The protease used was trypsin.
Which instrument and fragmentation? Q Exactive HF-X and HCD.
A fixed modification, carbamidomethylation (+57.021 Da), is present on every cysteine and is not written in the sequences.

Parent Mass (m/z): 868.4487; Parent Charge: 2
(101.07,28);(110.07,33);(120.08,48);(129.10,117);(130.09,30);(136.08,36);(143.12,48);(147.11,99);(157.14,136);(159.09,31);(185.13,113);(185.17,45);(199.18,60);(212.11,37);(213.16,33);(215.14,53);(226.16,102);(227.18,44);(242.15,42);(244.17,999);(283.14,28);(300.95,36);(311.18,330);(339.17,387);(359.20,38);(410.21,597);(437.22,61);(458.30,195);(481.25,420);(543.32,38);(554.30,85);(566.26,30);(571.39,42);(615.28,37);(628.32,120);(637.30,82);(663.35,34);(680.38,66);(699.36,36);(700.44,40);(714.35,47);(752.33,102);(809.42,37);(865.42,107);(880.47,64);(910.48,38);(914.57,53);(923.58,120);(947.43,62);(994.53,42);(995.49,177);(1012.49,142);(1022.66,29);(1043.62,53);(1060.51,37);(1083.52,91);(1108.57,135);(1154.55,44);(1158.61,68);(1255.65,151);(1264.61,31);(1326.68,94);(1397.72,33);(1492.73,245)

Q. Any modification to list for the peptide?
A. Yes, it bears cyclisation to pyroglutamate on the N-terminus.

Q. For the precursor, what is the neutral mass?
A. Mass (neutral) 1734.883 Da, computed as (m/z − 1.00728) × 2.

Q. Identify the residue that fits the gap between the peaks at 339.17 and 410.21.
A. With a residue mass of 71.04, alanine (A) matches the gap of 71.04.

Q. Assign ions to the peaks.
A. [(147.11, "y1 +K"), (244.17, "y2 +P"), (359.20, "y3 +D"), (543.32, "y5 +AL"), (680.38, "y6 +H"), (809.42, "y7 +E"), (880.47, "y8 +A"), (995.49, "y9 +D"), (1108.57, "y10 +I"), (1255.65, "y11 +F"), (1326.68, "y12 +A"), (1397.72, "y13 +A"), (699.36, "y13²⁺"), (339.17, "b4"), (410.21, "b5 +A"), (481.25, "b6 +A"), (628.32, "b7 +F"), (1264.61, "b13"), (1492.73, "b15 +LD"), (129.10, "y1-H2O"), (130.09, "y1-NH3"), (226.16, "y2-H2O"), (663.35, "y6-NH3"), (311.18, "a4"), (157.14, "int IA-CO"), (185.13, "int IA"), (242.15, "int GIA"), (437.22, "int HALD"), (101.07, "imm(Q)"), (110.07, "imm(H)"), (120.08, "imm(F)")]

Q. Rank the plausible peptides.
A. [-17.0265]-QGGIAAFIDAEHALDPK
Conf.: 99%
Other contenders: nothing close

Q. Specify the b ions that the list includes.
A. b4, b5, b6, b7, b13 and b15.

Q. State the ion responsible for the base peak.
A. m/z 244.17 is y2: the last 2 residues (PK), charge 1+.